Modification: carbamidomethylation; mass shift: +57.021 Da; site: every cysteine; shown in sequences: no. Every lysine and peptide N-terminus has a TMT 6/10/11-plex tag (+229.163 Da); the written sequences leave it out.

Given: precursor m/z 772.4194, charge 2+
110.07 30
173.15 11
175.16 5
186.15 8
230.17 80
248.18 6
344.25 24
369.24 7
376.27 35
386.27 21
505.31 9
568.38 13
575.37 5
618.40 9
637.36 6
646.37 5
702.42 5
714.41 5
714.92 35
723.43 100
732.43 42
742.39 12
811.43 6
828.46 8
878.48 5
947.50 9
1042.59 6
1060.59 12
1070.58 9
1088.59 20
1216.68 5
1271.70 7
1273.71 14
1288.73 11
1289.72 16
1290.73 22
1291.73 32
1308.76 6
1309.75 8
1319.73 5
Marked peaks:
- tag ion, 230.17
- y1, 376.27
- b1, 386.27
- y2, 505.31
- b3-H3PO4, 568.38
- y3, 618.40
- precursor-H3PO4++, 723.43
- b5-H3PO4, 828.46
- y5, 878.48
- y6-H3PO4, 947.50
- y7-H3PO4, 1060.59
- b7-H3PO4, 1070.58
Best match: RLS[+79.9663]MEIEK
Confidence: 99%
Error: -0.3 ppm
Intensity explained: 46%
Bonds covered: 5 of 7
Organism: Homo sapiens

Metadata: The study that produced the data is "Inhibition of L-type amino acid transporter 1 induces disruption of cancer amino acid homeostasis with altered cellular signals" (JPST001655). The sample material stems from Homo sapiens. Sample conditions: material: biliary tract cancer cells; strain: KKU-100; time: 15 min; extract: Fe(III)-IMAC phosphopeptide enrichment. Protein digestion was performed with trypsin. MS/MS acquired on Q Exactive.